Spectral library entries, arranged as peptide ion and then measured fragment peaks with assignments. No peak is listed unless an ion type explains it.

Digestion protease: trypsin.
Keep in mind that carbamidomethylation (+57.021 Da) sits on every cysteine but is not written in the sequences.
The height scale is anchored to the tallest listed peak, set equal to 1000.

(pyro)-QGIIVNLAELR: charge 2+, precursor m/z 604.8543
86.097/1000 "Imm-L/I"
715.406/77 "y6"
288.205/76 "y2"
367.236/67 "a4"
395.228/55 "b4"
175.119/50 "y1"
814.475/39 "y7"
488.286/34 "y4"
601.371/29 "y5"
228.135/25 "internal-NL"
87.056/25 "Imm-N"
84.045/23 "a1"
Estimated probability: 99%

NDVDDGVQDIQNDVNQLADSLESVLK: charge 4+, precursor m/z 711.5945
961.522/1000 "y9"
890.485/609 "y8"
230.077/392 "b2"
329.146/367 "b3"
775.457/358 "y7"
1074.605/303 "y10"
446.298/269 "y4"
715.292/268 "b7"
616.221/259 "b6"
575.341/231 "y5"
958.377/212 "b9"
244.093/174 "internal-QD"
243.109/161 "internal-QN"
260.197/137 "y2"
1316.698/131 "y12"
688.423/130 "y6"
201.123/128 "internal-SL"
697.282/124 "b7-H2O"
387.150/121 "internal-VDDG"
358.136/118 "internal-QND"
202.082/116 "a2"
698.265/113 "b7-NH3"
598.212/94 "b6-H2O"
599.199/93 "b6-NH3"
687.298/90 "a7"
288.083/89 "internal-DDG"
457.206/79 "internal-QNDV"
312.119/78 "b3-NH3"
359.265/70 "y3"
559.200/68 "b5"
357.177/67 "internal-QDI"
843.349/60 "b8"
541.188/60 "b5-H2O"
356.194/59 "internal-IQN"
444.172/57 "b4"
943.516/56 "y9-H2O"
242.149/56 "internal-IQ"
400.183/52 "internal-DGVQ"
471.221/47 "internal-DIQN"
Estimated probability: 99%